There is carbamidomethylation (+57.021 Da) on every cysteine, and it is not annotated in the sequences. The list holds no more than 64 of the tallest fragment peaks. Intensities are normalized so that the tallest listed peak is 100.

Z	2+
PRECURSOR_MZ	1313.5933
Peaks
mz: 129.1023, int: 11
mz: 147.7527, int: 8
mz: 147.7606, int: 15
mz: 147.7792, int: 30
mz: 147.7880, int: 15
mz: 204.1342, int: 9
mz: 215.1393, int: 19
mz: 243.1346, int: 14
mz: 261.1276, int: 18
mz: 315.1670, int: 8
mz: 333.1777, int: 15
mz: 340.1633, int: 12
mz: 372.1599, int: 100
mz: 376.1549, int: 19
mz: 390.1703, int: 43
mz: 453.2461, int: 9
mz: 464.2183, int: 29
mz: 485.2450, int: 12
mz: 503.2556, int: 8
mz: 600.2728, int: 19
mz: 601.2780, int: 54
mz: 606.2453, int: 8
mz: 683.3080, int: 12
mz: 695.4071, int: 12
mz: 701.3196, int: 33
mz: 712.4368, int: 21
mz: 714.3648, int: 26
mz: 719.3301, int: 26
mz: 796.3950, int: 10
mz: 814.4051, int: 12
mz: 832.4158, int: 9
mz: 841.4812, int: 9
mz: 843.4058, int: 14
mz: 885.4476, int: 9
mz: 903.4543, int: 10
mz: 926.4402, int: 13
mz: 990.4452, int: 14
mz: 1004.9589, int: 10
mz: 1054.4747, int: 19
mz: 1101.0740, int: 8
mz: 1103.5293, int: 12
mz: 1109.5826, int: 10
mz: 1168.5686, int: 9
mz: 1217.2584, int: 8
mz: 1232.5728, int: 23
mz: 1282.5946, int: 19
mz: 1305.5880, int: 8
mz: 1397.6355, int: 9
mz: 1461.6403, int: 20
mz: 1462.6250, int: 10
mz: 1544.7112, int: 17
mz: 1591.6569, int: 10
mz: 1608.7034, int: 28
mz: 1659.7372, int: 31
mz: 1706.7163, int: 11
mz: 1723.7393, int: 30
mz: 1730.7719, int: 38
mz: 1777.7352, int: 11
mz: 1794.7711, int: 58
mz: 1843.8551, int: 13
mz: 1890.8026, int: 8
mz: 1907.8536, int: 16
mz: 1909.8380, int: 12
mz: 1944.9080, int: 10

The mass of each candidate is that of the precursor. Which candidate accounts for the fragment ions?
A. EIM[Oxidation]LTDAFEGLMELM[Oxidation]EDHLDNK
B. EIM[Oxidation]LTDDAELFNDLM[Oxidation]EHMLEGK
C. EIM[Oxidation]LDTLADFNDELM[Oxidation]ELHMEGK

Chosen: C (EIM[Oxidation]LDTLADFNDELM[Oxidation]ELHMEGK).

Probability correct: 99%
Fragment assignments: y2 204.1342, y3 333.1777, y4 464.2183, y5 601.2780, y6 714.3648, y7 843.4058, y8 990.4452, y9 1103.5293, y10 1232.5728, y12 1461.6403, y13 1608.7034, y14 1723.7393, y15 1794.7711, y16 1907.8536, y17++ 1004.9589, b2 243.1346, b3 390.1703, b4 503.2556, b6 719.3301, b7 832.4158, b8 903.4543, y1-H2O 129.1023, y3-H2O 315.1670, y8-CH4SO 926.4402, y10-CH4SO 1168.5686, y12-CH4SO 1397.6355, y13-CH4SO 1544.7112, y14-CH4SO 1659.7372, y14-NH3 1706.7163, y15-CH4SO 1730.7719, y15-NH3 1777.7352, y16-CH4SO 1843.8551, y17-CH4SO 1944.9080, b3-H2O 372.1599, b4-H2O 485.2450, b5-H2O 600.2728, b6-H2O 701.3196, b7-H2O 814.4051, b8-H2O 885.4476, a2 215.1393, internal IM[Oxidation] 261.1276, internal M[Oxidation]LD 376.1549, y12 iso1 1462.6250